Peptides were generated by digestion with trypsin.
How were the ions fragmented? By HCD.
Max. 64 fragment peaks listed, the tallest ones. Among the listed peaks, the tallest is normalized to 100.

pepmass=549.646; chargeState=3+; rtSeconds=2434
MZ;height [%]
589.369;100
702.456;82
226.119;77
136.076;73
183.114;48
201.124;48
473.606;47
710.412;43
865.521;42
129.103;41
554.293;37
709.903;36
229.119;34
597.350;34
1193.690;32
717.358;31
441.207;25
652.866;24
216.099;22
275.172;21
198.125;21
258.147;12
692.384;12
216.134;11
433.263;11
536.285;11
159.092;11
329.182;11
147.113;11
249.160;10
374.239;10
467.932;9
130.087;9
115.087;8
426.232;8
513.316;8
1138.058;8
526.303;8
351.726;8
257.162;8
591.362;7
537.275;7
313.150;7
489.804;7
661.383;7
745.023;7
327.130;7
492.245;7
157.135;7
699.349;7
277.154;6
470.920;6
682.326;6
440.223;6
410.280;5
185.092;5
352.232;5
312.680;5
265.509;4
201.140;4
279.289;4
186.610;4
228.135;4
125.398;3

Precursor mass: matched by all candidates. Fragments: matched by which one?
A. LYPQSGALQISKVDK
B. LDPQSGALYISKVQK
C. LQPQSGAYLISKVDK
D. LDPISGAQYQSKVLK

B, which is LDPQSGALYISKVQK. Matched b and y fragment ions: 3 for A, 14 for B, 2 for C and 8 for D.

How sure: secure
Peak annotations:
  147.11 y_1
  275.17 y_2
  374.24 y_3
  589.37 y_5
  702.46 y_6
  351.73 y_6(2+)
  865.52 y_7
  433.26 y_7(2+)
  489.80 y_8(2+)
  1193.69 y_11
  597.35 y_11(2+)
  661.38 y_12(2+)
  709.90 y_13(2+)
  473.61 y_13(3+)
  229.12 b_2
  129.10 y_1-H2O
  130.09 y_1-NH3
  257.16 y_2-H2O
  258.15 y_2-NH3
  652.87 y_12-NH3(2+)
  201.12 a_2
  198.13 internal PQ-CO
  216.10 internal QS
  216.13 internal SK
  226.12 internal PQ
  228.14 internal VQ
  249.16 internal LY-CO
  277.15 internal LY
  313.15 internal PQS
  329.18 internal SGAL
  441.21 internal PQSGA
  554.29 internal PQSGAL
  136.08 immonium Y